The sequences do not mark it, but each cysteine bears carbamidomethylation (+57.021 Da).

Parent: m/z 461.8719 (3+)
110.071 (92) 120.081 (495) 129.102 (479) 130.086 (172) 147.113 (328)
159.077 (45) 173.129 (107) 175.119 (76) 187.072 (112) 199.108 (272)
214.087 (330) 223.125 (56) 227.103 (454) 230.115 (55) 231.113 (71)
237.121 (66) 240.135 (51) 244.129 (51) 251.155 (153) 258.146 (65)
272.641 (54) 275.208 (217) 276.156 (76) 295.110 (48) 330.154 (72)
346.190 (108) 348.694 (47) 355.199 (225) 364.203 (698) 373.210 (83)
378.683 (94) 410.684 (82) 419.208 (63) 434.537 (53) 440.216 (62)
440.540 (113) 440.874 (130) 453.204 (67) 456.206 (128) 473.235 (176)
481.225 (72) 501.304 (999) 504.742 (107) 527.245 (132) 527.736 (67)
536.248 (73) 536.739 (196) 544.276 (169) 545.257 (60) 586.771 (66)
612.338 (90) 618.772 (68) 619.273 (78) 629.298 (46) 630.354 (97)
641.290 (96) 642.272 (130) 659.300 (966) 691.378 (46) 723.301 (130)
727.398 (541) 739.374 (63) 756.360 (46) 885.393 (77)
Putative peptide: FM(ox)QASEDHM(ox)KK (confident, 99%)
Modified residues: oxidation on M2 and oxidation on M9; Elemental formula: C57H90N16O20S2; Precursor error: -1.4 ppm; Matched intensity: 27%; Cleavages seen: 5 of 10; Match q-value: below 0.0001; Measured neutral mass: 1382.594 Da
Fragment assignments: 110.071 imm H; 120.081 imm F; 129.102 y1-H2O; 130.086 y1-NH3; 147.113 y1; 231.113 b2-CH4SO; 275.208 y2; 295.110 b2; 440.540 precursor-CH4SO^3; 440.874 precursor-CH4SO^3 13C; 481.225 y8^2; 536.248 y9-H2O^2; 536.739 y9-NH3^2; 545.257 y9^2; 586.771 y10-CH4SO^2; 618.772 y10^2; 619.273 y10^2 13C; 739.374 y6-CH4SO
Further peaks fit a co-eluting peptide: KDTQADPEPEKK/3 at m/z 462.57, with 244.129 b2; 473.235 b4; 501.304 y4; 544.276 b5; 659.300 b6; 727.398 y6; 885.393 b8

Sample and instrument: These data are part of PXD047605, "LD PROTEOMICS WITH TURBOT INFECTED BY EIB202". The sample originates from Scophthalmus maximus. The sample: material: liver lipid droplets; time: 48 hours post-injection; treatment: PBS injection (control). The digest was prepared with trypsin. MS2 spectra: HCD, acquired on Q Exactive HF.